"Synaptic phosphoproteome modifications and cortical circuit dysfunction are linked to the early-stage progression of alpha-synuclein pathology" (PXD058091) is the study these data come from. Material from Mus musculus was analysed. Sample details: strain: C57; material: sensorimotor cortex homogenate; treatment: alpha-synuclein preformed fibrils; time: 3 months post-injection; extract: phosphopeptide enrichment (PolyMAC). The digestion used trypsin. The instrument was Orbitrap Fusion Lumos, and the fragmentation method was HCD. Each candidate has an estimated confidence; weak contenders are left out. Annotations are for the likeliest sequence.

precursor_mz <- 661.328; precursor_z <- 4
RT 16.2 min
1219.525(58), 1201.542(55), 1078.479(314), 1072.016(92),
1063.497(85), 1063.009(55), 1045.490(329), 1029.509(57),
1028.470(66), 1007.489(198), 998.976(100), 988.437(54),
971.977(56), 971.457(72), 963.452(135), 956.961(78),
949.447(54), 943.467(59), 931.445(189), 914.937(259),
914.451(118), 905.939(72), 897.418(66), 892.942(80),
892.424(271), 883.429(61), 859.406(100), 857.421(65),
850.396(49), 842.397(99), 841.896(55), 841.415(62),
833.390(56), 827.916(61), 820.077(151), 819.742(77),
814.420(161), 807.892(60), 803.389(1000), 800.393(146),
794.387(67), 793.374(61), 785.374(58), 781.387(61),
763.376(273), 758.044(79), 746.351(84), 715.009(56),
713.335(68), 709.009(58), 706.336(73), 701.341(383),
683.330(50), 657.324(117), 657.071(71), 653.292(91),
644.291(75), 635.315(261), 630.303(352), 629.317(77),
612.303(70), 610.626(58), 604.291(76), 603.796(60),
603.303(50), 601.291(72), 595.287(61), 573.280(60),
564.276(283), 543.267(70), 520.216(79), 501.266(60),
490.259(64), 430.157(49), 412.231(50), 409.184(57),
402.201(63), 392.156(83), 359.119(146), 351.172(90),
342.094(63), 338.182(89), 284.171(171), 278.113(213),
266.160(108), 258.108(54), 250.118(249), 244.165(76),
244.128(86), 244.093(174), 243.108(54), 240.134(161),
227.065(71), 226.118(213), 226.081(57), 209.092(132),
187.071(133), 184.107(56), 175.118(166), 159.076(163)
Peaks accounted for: 284.171 = y2, 412.231 = y3, 543.267 = y4, 630.303 = y5, 701.341 = y6, 351.172 = y6^2, 814.420 = y7, 1029.509 = y9, 827.916 = y14^2, 892.424 = y15^2, 595.287 = y15^3, 956.961 = y16^2, 1007.489 = y17^2, 781.387 = y20^3, 800.393 = y21^3, 244.128 = b2, 402.201 = b4, 501.266 = b5, 629.317 = b6, 859.406 = b8, 914.937 = b16^2, 266.160 = y2-H2O, 683.330 = y6-H2O, 706.336 = y12-H2O^2, 883.429 = y15-H2O^2, 998.976 = y17-NH3^2, 1063.009 = y18-NH3^2, 226.118 = b2-H2O, 612.303 = b6-NH3, 713.335 = b7-NH3, 841.415 = b8-H2O, 842.397 = b8-NH3, 841.896 = b15-H2O^2, 905.939 = b16-H2O^2, 657.071 = p-NH3^4, 657.324 = p-NH3^4 isotope
Proposed peptide: DKGTVQTEEKPREDSQLASMQHK (99%)
Molecular formula: C108H180N34O41S
Monoisotopic mass: 2641.2766 Da
Explained intensity: 35%
Bond coverage: 15 of 22
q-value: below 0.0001
Protein: Microtubule-associated protein 4 (Map4, P27546)
Residues: 565-587
Organism: Mus musculus
Looks chimeric with: DQDAEQAPEYR [z=2] - 175.118 = y1, 244.093 = b2, 338.182 = y2, 359.119 = b3, 430.157 = b4, 564.276 = y4, 635.315 = y5, 763.376 = y6, 963.452 = y8, 1078.479 = y9